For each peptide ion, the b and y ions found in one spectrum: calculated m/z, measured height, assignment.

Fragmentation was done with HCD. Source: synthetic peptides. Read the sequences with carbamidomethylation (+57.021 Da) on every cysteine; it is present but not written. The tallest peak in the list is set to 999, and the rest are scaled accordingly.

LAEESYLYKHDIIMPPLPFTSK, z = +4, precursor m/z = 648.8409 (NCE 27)
147.11	51	y1
185.13	204	b2
234.14	31	y2
290.16	286	y5^2
314.17	42	b3
335.19	90	y3
395.23	48	y7^2
443.76	999	y8^2
482.26	53	y4
509.28	79	y9^2
525.94	63	b13^3
569.62	175	b14^3
579.31	932	y5
601.97	107	b15^3
675.32	171	b11^2
692.40	43	y6
731.86	294	b12^2
760.40	46	y19^3
788.41	488	b13^2
789.45	446	y7
806.39	39	b7
853.93	892	b14^2
886.50	587	y8
902.45	56	b15^2
1017.54	53	y9

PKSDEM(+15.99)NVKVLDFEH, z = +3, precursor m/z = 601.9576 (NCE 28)
156.08	808	y1
226.15	380	b2
285.12	64	y2
313.19	38	b3
352.65	4	b6^2
380.19	5	y6^2
409.67	33	b7^2
428.21	58	b4
432.19	170	y3
444.23	58	y7^2
459.21	35	b8^2
493.77	14	y8^2
523.25	51	b9^2
547.21	83	y4
550.79	16	y9^2
557.26	31	b5
572.79	75	b10^2
624.31	46	y10^2
629.33	38	b11^2
660.30	149	y5
686.84	126	b12^2
688.83	105	y11^2
704.29	14	b6
746.34	77	y12^2
759.37	187	y6
760.38	104	b13^2
789.86	999	y13^2
818.33	42	b7
824.90	201	b14^2
853.91	209	y14^2
887.46	129	y7
917.40	89	b8
986.53	12	y8
1045.50	15	b9
1100.57	10	y9
1144.57	6	b10

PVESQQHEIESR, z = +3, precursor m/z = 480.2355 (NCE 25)
175.12	74	y1
197.13	243	b2
262.15	147	y2
326.17	61	b3
385.69	99	y6^2
391.19	60	y3
403.69	49	b7^2
468.21	124	b8^2
504.28	107	y4
524.76	36	b9^2
557.27	207	y9^2
589.28	76	b10^2
621.79	999	y10^2
633.32	165	y5
669.32	70	b6
671.32	609	y11^2
770.38	83	y6

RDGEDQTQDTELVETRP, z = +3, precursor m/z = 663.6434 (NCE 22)
116.07	375	y1
272.17	208	y2
357.71	158	y6^2
373.22	209	y3
401.67	133	b7^2
465.70	81	b8^2
502.26	677	y4
523.21	221	b9^2
573.74	295	b10^2
601.33	542	y5
694.80	505	b12^2
701.28	257	b6
714.41	445	y6
744.33	239	b13^2
808.86	84	b14^2
843.46	211	y7
930.39	153	b8
937.43	999	b16^2
1045.42	143	b9
1059.53	197	y9

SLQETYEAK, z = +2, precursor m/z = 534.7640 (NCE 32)
147.11	307	y1
201.12	780	b2
218.15	527	y2
306.16	106	y5^2
329.18	217	b3
347.19	260	y3
434.71	164	y7^2
458.22	52	b4
491.25	106	y8^2
510.26	324	y4
611.30	595	y5
722.34	206	b6
740.35	777	y6
851.38	672	b7
868.40	999	y7

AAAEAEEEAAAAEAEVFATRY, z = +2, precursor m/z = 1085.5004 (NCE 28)
143.08	82	b2
182.08	11	y1
214.12	160	b3
338.18	152	y2
343.16	348	b4
414.20	288	b5
439.23	209	y3
510.27	399	y4
543.24	317	b6
657.34	609	y5
672.28	372	b7
756.40	260	y6
801.33	448	b8
872.36	598	b9
885.45	250	y7
943.40	483	b10
956.48	460	y8
1014.44	300	b11
1085.53	999	y9
1156.56	917	y10
1214.52	58	b13
1227.60	942	y11
1285.55	32	b14
1298.64	778	y12
1369.67	518	y13
1414.60	28	b15
1498.72	314	y14
1513.67	12	b16
1627.76	230	y15
1756.80	147	y16
1827.84	91	y17
1956.88	9	y18